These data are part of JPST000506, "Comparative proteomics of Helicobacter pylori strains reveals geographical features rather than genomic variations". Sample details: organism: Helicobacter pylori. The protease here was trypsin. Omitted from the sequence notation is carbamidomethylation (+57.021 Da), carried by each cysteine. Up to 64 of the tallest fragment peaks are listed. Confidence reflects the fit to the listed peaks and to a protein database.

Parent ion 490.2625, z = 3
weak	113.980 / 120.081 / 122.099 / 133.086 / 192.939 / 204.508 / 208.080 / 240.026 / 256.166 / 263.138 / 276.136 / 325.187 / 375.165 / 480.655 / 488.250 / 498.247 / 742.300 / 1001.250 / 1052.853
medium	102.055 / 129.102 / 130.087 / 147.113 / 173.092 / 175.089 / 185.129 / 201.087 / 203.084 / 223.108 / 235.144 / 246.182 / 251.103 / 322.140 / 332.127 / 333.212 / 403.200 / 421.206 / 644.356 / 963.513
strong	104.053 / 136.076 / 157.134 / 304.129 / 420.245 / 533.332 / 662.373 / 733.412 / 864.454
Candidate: AIASYVMAEISSVK, 50%; else AIASYVMAELSSVK, 50%
Mass alone cannot separate the I and L versions.
Labelled peaks (first sequence): a2 at 157.134 | Y immonium at 136.076 | M immonium at 104.053 | y4 at 420.245 | y7 at 733.412 | internal ASY-H2O at 304.129 | y5 at 533.332 | y8 at 864.454 | y6 at 662.373 | b2 at 185.129 | y1 at 147.113 | E immonium at 102.055 | y1-H2O at 129.102 | internal ASY at 322.140 | y3 at 333.212 | internal AE at 201.087 | internal AE-CO at 173.092 | internal MA-CO at 175.089 | internal SY-CO at 223.108 | internal YV-CO at 235.144 | y1-NH3 at 130.087 | internal SY at 251.103 | y2 at 246.182 | y6-H2O at 644.356 | internal ASYV at 421.206 | internal MA at 203.084 | y9 at 963.513 | internal MAE at 332.127 | b4-H2O at 325.187 | b3 at 256.166 | b5-H2O at 488.250 | internal YV at 263.138